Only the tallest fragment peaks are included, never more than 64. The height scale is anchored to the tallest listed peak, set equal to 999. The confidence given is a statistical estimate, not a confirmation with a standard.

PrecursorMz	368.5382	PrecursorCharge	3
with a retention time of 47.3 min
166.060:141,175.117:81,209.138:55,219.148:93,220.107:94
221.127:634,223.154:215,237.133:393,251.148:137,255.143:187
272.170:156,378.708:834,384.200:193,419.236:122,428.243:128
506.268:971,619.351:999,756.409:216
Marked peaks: 175.12 (y1 +R); 272.17 (y2 +P); 419.24 (y3 +F); 506.27 (y4 +S); 619.35 (y5 +I); 756.41 (y6 +H); 378.71 (y6^2); 428.24 (y7^2 +V); 255.14 (y2-NH3); 221.13 (a2); 209.14 (internal-VH-CO); 223.15 (internal-HI-CO); 237.13 (internal-VH); 251.15 (internal-HI); 384.20 (internal-FVH)
Interpretation: TFVHISFPR - very high, 99%
Modifications: none; Elemental formula: C53H78N14O12; Monoisotopic mass: 1102.5924 Da; Precursor mass error: +0.4 ppm; Intensity explained: 94%; Bond coverage: 7 of 8; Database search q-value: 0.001; Neutral mass: 1102.593 Da

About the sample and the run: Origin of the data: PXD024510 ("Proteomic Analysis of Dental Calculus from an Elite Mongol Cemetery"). Conditions of this sample: organism: Homo sapiens; material: dental calculus (archaeological); extract: SP3 protein extraction, trypsin digest. Proteolysis was carried out with trypsin. Spectra were acquired on Q Exactive.